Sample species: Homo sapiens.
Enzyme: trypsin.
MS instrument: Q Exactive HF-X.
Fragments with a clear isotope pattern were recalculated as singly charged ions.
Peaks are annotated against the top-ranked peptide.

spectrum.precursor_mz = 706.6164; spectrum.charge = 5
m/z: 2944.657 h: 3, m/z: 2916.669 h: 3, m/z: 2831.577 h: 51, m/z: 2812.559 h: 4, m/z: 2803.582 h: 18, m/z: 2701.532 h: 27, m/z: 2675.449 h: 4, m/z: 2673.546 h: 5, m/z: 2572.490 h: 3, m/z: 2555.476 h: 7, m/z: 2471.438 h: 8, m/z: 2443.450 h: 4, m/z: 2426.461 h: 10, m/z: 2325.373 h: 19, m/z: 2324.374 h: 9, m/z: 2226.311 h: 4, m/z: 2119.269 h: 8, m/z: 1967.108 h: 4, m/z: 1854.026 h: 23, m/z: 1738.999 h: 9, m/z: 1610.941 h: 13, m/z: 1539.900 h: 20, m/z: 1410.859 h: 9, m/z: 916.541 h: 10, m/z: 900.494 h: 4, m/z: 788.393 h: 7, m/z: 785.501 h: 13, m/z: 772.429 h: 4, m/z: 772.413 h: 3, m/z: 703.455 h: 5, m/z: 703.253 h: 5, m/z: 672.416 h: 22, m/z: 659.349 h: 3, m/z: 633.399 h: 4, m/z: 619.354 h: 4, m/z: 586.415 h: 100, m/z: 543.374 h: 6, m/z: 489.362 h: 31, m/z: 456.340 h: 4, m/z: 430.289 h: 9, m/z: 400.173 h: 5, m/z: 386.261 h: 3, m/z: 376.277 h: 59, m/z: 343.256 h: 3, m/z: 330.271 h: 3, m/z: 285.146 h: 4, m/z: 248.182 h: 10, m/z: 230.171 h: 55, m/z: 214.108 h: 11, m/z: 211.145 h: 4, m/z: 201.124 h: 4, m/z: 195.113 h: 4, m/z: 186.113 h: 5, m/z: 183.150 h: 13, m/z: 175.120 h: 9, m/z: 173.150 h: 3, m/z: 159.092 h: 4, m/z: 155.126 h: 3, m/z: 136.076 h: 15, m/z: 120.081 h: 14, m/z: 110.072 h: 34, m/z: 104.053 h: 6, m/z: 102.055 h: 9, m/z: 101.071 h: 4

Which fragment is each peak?
376.28: y1 +K(tmt), 489.36: y2 +L, 586.42: y3 +P, 430.29: b2 +(tmt)-SI, 543.37: b3 +L, 672.42: b4 +E, 785.50: b5 +I, 916.54: b6 +M, 1410.86: b8 +HK(tmt), 1539.90: b9 +E, 1610.94: b10 +A, 1739.00: b11 +Q, 1854.03: b12 +D, 1967.11: b13 +I, 2324.37: b14 +K(tmt), 2471.44: b15 +F, 2572.49: b16 +T, 2701.53: b17 +E, 2555.48: b16-NH3, 2812.56: b18-H2O, 2443.45: a15, 2673.55: a17, 183.15: int(IP-CO), 211.15: int(IP), 101.07: Imm-Q, 102.06: Imm-E, 104.05: Imm-M, 110.07: Imm-H, 120.08: Imm-F, 230.17: intact tag, 2325.37: b14 13C

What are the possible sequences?
1) (tmt)-SILEIMHK(tmt)EAQDIK(tmt)FTEEIPLK(tmt), almost certain, 99%

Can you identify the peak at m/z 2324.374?
m/z 2324.374 is due to b14, that is, the first 14 residues (SILEIMHKEAQDIK), charge 1+.

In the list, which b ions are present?
b2, b3, b4, b5, b6, b8, b9, b10, b11, b12, b13, b14, b15, b16 and b17.